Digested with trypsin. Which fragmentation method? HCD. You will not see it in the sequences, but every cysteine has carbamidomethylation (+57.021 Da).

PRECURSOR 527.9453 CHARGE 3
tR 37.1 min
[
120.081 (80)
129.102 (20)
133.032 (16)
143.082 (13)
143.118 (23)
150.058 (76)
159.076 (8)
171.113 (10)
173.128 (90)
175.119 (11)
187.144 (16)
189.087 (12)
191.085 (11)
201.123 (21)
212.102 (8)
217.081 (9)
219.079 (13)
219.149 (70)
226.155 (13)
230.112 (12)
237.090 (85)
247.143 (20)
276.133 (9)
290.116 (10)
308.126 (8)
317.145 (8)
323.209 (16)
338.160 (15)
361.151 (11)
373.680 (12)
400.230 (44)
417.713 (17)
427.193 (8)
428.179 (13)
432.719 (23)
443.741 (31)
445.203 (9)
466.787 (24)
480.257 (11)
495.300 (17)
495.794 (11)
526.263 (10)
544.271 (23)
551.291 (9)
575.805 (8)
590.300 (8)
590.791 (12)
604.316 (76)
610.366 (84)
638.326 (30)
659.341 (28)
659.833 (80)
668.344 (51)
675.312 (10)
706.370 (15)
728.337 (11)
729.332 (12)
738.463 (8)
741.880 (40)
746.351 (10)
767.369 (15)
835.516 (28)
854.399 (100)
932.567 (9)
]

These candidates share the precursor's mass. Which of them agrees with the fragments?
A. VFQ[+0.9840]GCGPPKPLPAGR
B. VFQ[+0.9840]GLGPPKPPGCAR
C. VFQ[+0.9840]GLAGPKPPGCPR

Candidate A. Series b and y, matched ions: 11 for A, 4 for B and 5 for C.

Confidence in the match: almost certain
Peak labels:
- imm(F), 120.081
- y1, 175.119
- a2, 219.149
- b2, 247.143
- internal PPK, 323.209
- y4, 400.230
- y9++, 466.787
- y10++, 495.300
- y6, 610.366
- y13-NH3++, 659.833
- y13++, 668.344
- y7, 738.463
- y14++, 741.880
- y8, 835.516
- y9, 932.567